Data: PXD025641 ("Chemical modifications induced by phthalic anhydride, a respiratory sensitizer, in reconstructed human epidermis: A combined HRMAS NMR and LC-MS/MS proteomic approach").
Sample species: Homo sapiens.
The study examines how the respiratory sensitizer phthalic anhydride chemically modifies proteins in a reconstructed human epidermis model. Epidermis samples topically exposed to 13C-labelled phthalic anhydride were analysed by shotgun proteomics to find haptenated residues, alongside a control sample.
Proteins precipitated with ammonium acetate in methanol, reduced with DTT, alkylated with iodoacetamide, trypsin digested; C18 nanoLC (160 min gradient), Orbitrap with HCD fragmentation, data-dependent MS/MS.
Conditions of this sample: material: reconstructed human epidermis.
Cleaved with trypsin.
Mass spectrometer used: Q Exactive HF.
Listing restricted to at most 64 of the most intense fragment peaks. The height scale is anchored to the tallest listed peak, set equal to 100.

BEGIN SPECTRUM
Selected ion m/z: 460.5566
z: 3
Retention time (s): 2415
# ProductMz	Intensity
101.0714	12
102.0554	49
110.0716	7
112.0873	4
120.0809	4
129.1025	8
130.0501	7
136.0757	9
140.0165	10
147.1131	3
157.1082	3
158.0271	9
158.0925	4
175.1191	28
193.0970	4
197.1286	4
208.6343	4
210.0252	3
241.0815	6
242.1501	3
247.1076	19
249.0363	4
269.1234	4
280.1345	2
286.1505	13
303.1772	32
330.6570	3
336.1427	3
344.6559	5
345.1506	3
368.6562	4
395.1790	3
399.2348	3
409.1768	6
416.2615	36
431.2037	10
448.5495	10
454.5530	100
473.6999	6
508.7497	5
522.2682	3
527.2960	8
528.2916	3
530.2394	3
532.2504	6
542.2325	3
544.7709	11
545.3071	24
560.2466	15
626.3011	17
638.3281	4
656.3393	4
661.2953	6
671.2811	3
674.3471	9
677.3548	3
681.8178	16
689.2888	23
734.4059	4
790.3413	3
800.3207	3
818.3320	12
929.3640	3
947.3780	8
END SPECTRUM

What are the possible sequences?
QYREEEELQR - 0.99

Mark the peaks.
101.0714 -> a1, 102.0554 -> immonium E, 112.0873 -> immonium R-NH3, 136.0757 -> immonium Y, 157.1082 -> y1-H2O, 158.0925 -> y1-NH3, 175.1191 -> y1, 208.6343 -> y3²⁺, 242.1501 -> int. LQ, 280.1345 -> b4-H2O²⁺, 286.1505 -> y2-NH3, 303.1772 -> y2, 344.6559 -> b5-H2O²⁺, 345.1506 -> b5-NH3²⁺, 399.2348 -> y3-NH3, 409.1768 -> b6-H2O²⁺, 416.2615 -> y3, 431.2037 -> b3-NH3, 454.5530 -> p-H2O³⁺, 473.6999 -> b7-H2O²⁺, 527.2960 -> y4-H2O, 530.2394 -> b8-H2O²⁺, 544.7709 -> y8²⁺, 545.3071 -> y4, 560.2466 -> b4-NH3, 626.3011 -> y9²⁺, 656.3393 -> y5-H2O, 674.3471 -> y5, 689.2888 -> b5-NH3, 818.3320 -> b6-NH3, 947.3780 -> b7-NH3